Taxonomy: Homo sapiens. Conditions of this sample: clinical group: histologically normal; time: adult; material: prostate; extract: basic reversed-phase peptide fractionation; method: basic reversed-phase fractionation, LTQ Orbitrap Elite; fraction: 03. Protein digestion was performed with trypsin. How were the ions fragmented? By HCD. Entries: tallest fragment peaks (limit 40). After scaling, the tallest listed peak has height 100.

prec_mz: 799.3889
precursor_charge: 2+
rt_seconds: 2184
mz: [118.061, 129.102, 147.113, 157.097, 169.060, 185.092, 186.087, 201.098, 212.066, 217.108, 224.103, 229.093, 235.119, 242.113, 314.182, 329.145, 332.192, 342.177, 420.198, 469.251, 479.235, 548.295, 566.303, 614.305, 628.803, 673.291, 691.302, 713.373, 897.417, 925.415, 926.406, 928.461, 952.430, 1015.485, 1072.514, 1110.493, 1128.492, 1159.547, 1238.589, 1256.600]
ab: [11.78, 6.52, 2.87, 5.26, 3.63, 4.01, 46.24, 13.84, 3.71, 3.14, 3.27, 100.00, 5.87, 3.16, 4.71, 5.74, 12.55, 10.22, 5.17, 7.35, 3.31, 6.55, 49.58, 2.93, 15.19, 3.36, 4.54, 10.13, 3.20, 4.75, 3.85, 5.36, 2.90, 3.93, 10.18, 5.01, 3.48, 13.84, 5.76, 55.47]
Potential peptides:
#1 (carb)-GQLPSGSSQFPHGQK (prob. 99%)
Formula: C68H104N22O23 | Explained intensity: 87% | Protein: Semenogelin-2 (SEMG2, Q02383) | Position in protein: 30-44 | Neutral mass: 1596.763 Da | Order taken from the database: G1-Q2, S8-Q9, G13-Q14
Annotation: y(1)-H2O 129.10, y(1) 147.11, internal PS-CO 157.10, internal PS 185.09, internal GQ 186.09, a(2) 201.10, b(2)-NH3 212.07, internal PSG-H2O 224.10, b(2) 229.09, internal PH 235.12, internal PSG 242.11, a(3) 314.18, internal PSGS 329.15, y(3) 332.19, b(3) 342.18, internal PHGQ 420.20, y(4) 469.25, y(5) 566.30, y(12)(2+) 628.80, y(6) 713.37, y(8) 928.46, y(9) 1015.49, y(10) 1072.51, y(11) 1159.55, y(12)-H2O 1238.59, y(12) 1256.60